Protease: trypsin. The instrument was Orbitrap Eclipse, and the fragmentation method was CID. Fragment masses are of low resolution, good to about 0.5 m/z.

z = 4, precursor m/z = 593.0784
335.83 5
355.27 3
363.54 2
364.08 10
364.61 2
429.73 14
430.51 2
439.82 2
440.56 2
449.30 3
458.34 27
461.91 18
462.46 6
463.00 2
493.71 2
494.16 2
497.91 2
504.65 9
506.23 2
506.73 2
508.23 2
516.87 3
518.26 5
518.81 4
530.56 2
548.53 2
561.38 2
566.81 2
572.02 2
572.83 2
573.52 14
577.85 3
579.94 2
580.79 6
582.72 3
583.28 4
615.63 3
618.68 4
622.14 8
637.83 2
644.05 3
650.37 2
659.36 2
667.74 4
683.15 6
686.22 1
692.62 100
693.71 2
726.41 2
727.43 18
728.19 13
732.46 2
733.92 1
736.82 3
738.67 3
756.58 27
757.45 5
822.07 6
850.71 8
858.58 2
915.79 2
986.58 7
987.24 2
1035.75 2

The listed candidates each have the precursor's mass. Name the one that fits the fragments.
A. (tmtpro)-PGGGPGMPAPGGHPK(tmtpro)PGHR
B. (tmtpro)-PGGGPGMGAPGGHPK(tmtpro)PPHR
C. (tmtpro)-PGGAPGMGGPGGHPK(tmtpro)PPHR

(tmtpro)-PGGGPGMGAPGGHPK(tmtpro)PPHR, candidate B.

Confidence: confident
Fragment matches: 1035.75 [y6]; 644.05 [y9^2]; 692.62 [y10^2]; 756.58 [y12^2]; 504.65 [y12^3]; 822.07 [y13^2]; 850.71 [y14^2]; 573.52 [b4]; 727.43 [b6]; 858.58 [b7]; 458.34 [b8^2]; 986.58 [b9]; 622.14 [b15^3]; 429.73 [y9^3 or b7^2]